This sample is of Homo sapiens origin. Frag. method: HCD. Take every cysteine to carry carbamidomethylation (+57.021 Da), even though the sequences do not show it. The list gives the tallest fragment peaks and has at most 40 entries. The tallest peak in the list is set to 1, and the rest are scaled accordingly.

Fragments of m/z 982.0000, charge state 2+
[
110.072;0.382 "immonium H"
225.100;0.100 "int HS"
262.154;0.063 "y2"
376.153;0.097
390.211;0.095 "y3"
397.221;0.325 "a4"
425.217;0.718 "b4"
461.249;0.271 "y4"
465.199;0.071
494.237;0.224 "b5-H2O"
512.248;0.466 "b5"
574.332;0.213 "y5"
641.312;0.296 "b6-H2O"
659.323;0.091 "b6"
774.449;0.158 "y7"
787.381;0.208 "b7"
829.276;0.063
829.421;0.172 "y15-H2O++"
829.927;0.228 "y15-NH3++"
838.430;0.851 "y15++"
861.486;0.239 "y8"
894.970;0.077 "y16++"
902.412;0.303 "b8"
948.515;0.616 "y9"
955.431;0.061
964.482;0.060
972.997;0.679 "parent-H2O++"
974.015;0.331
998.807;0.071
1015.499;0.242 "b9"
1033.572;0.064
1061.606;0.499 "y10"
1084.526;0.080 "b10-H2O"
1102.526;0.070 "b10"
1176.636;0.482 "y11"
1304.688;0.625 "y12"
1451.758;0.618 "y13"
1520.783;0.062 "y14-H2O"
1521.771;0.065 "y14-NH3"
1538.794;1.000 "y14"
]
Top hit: SSIHSFQDLSSSILAQSR [secure]
Organism: Homo sapiens
Neutral mass: 1961.985 Da